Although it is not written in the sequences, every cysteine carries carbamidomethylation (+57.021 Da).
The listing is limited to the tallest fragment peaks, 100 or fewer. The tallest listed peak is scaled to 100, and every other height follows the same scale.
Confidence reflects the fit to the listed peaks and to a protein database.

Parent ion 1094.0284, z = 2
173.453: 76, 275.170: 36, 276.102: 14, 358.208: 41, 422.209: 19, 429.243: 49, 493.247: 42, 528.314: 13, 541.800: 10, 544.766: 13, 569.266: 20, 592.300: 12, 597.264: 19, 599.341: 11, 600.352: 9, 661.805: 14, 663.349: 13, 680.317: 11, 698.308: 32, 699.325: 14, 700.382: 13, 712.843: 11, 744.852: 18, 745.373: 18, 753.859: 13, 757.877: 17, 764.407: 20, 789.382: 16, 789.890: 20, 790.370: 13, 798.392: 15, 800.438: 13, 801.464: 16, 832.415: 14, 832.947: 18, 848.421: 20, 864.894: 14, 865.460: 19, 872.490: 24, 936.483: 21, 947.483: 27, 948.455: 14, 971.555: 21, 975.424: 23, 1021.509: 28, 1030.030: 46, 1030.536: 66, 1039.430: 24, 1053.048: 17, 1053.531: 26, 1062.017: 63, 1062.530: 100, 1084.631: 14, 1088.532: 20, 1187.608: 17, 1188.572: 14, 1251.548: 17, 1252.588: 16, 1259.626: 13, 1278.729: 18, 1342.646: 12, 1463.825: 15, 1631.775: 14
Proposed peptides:
#1 SGLSDHTM[+15.9949]GHLVATTAVAM[+15.9949]GAK (prob. 99%)
Mods: oxidation on M8 and oxidation on M19 | Chemical formula: C90H151N27O32S2 | Mass error: -1.7 ppm | Share of listed intensity explained: 40% | From protein: Pseudaminic acid synthase (pseI, D5RFF8) | Protein positions: 366-387 | Neutral mass: 2186.042 Da | Order not shown by the fragments: S1-H6, M8-H10, L11-V12, G20-K22
Labelled peaks: y5-CH4SO 429.243; y5 493.247; y4-CH4SO 358.208; y3 275.170; b7 698.308; y10-CH4SO 872.490; b10 1039.430; b10-CH4SO 975.424; y11-CH4SO 971.555; y10 936.483; b16-H2O^2+ iso1 789.890; a6 569.266; y9-NH3 848.421; y8 764.407; b6 597.264; y4 422.209; y9 865.460; y15^2+ 745.373; b16-H2O^2+ 789.382; b16^2+ 798.392; AM[+15.9949]G internal 276.102; b13^2+ 661.805; y6-CH4SO 528.314; y7 663.349; b15-H2O^2+ 753.859

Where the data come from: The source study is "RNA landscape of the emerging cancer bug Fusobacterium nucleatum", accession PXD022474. This sample is of Fusobacterium nucleatum subsp. nucleatum ATCC 23726 origin. Conditions of this sample: strain: ATCC 23726. Digest: trypsin. Which instrument and fragmentation? Orbitrap Fusion and HCD.